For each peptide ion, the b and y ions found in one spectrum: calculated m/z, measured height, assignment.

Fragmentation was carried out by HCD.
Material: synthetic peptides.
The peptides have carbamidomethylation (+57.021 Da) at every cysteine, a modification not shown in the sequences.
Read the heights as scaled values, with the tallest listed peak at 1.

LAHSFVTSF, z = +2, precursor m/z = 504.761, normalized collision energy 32
> 166.086;1.00 y1
> 185.128;0.02 b2
> 253.118;0.49 y2
> 322.187;0.13 b3
> 354.166;0.03 y3
> 409.219;0.13 b4
> 556.288;0.17 b5
> 655.356;0.18 b6
> 756.404;0.07 b7
> 843.436;0.08 b8

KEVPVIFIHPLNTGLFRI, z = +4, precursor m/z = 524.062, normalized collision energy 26
> 132.102;0.39 y1
> 274.681;0.07 y4^2+
> 288.203;0.07 y2
> 353.716;0.09 y6^2+
> 357.213;0.26 b3
> 435.271;0.96 y3
> 454.266;0.46 b4
> 463.275;0.09 b12^3+
> 496.957;0.09 b13^3+
> 515.806;0.16 y9^2+
> 548.355;0.58 y4
> 553.334;1.00 b5
> 584.335;0.23 y10^2+
> 605.377;0.40 y5
> 637.387;0.18 b11^2+
> 640.877;0.16 y11^2+
> 666.419;0.26 b6
> 694.408;0.68 b12^2+
> 706.425;0.26 y6
> 714.411;0.72 y12^2+
> 770.954;0.40 y13^2+
> 773.443;0.40 b14^2+
> 1030.604;0.23 y9

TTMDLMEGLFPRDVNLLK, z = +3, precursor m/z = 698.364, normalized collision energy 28
> 147.113;0.09 y1
> 203.103;0.35 b2
> 244.166;0.02 y4^2+
> 260.197;0.05 y2
> 449.170;0.09 b4
> 477.790;0.02 y8^2+
> 551.324;0.06 y9^2+
> 586.392;0.04 y5
> 607.866;0.01 y10^2+
> 636.377;0.18 y11^2+
> 700.898;0.29 y12^2+
> 766.419;0.57 y13^2+
> 822.961;0.35 y14^2+
> 880.474;0.66 y15^2+
> 945.994;1.00 y16^2+
> 954.573;0.05 y8
> 996.518;0.08 y17^2+
> 1101.641;0.03 y9

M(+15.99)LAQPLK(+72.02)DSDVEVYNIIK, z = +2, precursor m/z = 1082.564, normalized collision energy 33
> 147.113;0.09 y1
> 260.197;0.12 y2
> 261.127;1.00 b2
> 332.164;0.83 b3
> 373.281;0.04 y3
> 460.222;0.24 b4
> 487.324;0.15 y4
> 650.387;0.23 y5
> 670.359;0.04 b6
> 749.456;0.14 y6
> 852.956;0.20 y14^2+
> 870.475;0.06 b7
> 878.498;0.13 y7
> 977.567;0.10 y8
> 1092.594;0.07 y9
> 1179.626;0.25 y10
> 1294.652;0.31 y11
> 1494.769;0.24 y12
> 1607.853;0.07 y13
> 1704.905;0.69 y14

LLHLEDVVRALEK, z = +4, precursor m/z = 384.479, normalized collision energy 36
> 147.113;0.77 y1
> 206.131;0.13 y5^3+
> 239.154;0.16 y6^3+
> 276.155;0.22 y2
> 358.227;0.12 y6^2+
> 364.234;1.00 b3
> 389.239;0.04 y3
> 407.761;0.29 y7^2+
> 436.914;0.47 y11^3+
> 460.277;0.17 y4
> 465.274;0.17 y8^2+
> 529.796;0.23 y9^2+
> 538.317;0.05 b9^2+
> 586.338;0.19 y10^2+
> 616.378;0.26 y5
> 654.867;0.04 y11^2+
> 715.446;0.44 y6
> 721.388;0.05 b6
> 814.515;0.37 y7
> 929.541;0.83 y8
> 1058.584;0.56 y9
> 1171.668;0.12 y10

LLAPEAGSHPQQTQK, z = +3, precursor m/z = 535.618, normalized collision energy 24
> 227.175;0.37 b2
> 298.213;0.13 b3
> 365.198;0.02 y6^2+
> 505.754;0.02 y9^2+
> 541.273;0.05 y10^2+
> 605.794;0.05 y11^2+
> 654.321;1.00 y12^2+
> 689.839;0.90 y13^2+
> 729.389;0.04 y6
> 746.381;0.09 y14^2+

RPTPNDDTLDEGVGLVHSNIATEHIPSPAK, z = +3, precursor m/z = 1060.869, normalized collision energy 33
> 147.113;0.21 y1
> 218.150;0.08 y2
> 315.203;0.48 y3
> 402.235;0.08 y4
> 499.287;1.00 y5
> 656.294;0.23 b12^2+
> 681.331;0.20 b6
> 734.339;0.21 b14^2+
> 751.392;0.18 y14^2+
> 796.358;0.14 b7
> 908.945;0.16 b17^2+
> 952.461;0.11 b18^2+
> 1009.482;0.21 b19^2+
> 1010.490;0.15 b9
> 1050.558;0.10 y10
> 1066.024;0.21 b20^2+
> 1125.517;0.27 b10
> 1216.588;0.26 b23^2+
> 1254.560;0.14 b11
> 1285.118;0.36 b24^2+
> 1311.581;0.15 b12
> 1341.660;0.14 b25^2+
> 1364.717;0.24 y13
> 1467.671;0.14 b14
> 1501.776;0.22 y14
> 1679.823;0.15 b16

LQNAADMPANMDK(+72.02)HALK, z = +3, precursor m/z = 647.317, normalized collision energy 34
> 147.113;0.59 y1
> 242.150;0.56 b2
> 260.197;0.14 y2
> 331.234;0.11 y3
> 356.193;0.15 b3
> 468.293;0.16 y4
> 598.808;0.51 y10^2+
> 664.328;0.19 y11^2+
> 668.409;0.15 y5
> 783.436;0.20 y6
> 914.476;0.21 y7
> 1028.519;0.23 y8
> 1099.556;0.21 y9
> 1196.609;1.00 y10
> 1442.677;0.08 y12

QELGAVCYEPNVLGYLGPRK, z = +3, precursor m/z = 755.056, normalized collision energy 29
> 147.113;0.07 y1
> 258.108;0.37 b2
> 371.193;0.16 b3
> 400.267;0.09 y3
> 428.214;0.04 b4
> 452.274;0.13 y8^2+
> 457.288;0.34 y4
> 499.251;0.12 b5
> 570.372;0.20 y5
> 598.320;0.11 b6
> 607.356;0.83 y11^2+
> 671.878;0.08 y12^2+
> 733.436;0.15 y6
> 753.409;0.30 y13^2+
> 758.350;0.11 b7
> 790.457;1.00 y7
> 833.424;0.87 y14^2+
> 882.959;0.47 y15^2+
> 903.541;0.59 y8
> 918.477;0.13 y16^2+
> 946.988;0.40 y17^2+
> 1002.609;0.10 y9
> 1003.530;0.29 y18^2+
> 1050.456;0.10 b9
> 1116.652;0.09 y10
> 1213.705;1.00 y11
> 1342.748;0.17 y12
> 1505.811;0.09 y13

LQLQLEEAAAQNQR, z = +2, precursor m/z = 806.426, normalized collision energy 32
> 175.119;0.05 y1
> 242.150;1.00 b2
> 303.178;0.04 y2
> 355.234;0.27 b3
> 417.220;0.10 y3
> 483.293;0.10 b4
> 545.279;0.14 y4
> 596.377;0.04 b5
> 616.316;0.25 y5
> 687.353;0.31 y6
> 725.419;0.02 b6
> 758.390;0.33 y7
> 887.433;0.39 y8
> 1016.476;0.56 y9
> 1129.560;0.51 y10
> 1257.618;0.25 y11
> 1370.702;0.31 y12